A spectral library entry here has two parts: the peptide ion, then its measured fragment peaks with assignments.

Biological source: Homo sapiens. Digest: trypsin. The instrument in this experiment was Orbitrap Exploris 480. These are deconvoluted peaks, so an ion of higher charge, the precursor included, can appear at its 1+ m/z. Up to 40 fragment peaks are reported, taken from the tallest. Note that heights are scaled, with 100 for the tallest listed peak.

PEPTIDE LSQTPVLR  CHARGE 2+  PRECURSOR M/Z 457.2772
110.071	4	?
120.081	4	?
126.092	5	?
129.102	6	?
136.076	11	?
155.118	6	?
157.134	4	?
169.134	4	PV-CO internal
173.128	26	a2
175.119	25	y1
183.113	5	b2-H2O
185.092	9	?
197.129	4	PV internal
199.180	7	?
201.123	15	b2
212.103	6	QT-H2O internal
213.087	8	?
216.098	13	SQ internal
230.114	4	QT internal
242.666	17	y4 2+
271.177	5	y2-NH3
284.184	4	y5-H2O 2+
288.203	7	y2
311.172	6	b3-H2O
317.146	5	SQT internal
339.208	7	?
339.700	7	?
387.271	6	y3
391.729	8	y7-H2O 2+
467.298	8	y4-NH3
484.324	100	y4
541.346	14	?
585.372	63	y5
695.420	29	y6-H2O
696.405	16	y6-NH3
713.430	51	y6
782.452	14	y7-H2O
783.443	6	y7-NH3
800.463	72	y7
810.448	9	?
P(correct): 99%